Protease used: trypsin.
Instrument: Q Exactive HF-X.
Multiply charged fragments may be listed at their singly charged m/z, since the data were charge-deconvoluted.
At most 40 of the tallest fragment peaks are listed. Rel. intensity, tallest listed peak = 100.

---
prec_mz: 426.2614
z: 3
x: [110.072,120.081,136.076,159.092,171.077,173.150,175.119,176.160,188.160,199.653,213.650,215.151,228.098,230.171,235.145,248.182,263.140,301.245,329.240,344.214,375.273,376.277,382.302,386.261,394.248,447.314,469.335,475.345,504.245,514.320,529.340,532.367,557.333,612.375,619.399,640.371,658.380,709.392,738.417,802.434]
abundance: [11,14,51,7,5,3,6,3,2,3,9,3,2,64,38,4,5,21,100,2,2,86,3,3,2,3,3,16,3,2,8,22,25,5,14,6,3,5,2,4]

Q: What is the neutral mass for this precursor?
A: Mass (neutral) 1275.762 Da, computed as (m/z − 1.00728) × 3.

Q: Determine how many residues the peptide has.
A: The peptide has 8 residues.

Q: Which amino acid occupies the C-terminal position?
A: K, that is, lysine.

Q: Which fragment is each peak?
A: [(376.277, "y1"), (475.345, "y2"), (532.367, "y3"), (619.399, "y4"), (329.240, "b1"), (557.333, "b3"), (658.380, "b4"), (802.434, "b6"), (640.371, "b4-H2O"), (301.245, "a1"), (529.340, "a3"), (230.171, "intact tag")]

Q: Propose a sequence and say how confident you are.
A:
1. (tmt)-VPMTSGVK(tmt) - confident, 99%

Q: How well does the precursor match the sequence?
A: Calculated m/z: 426.2615; error: -0.2 ppm.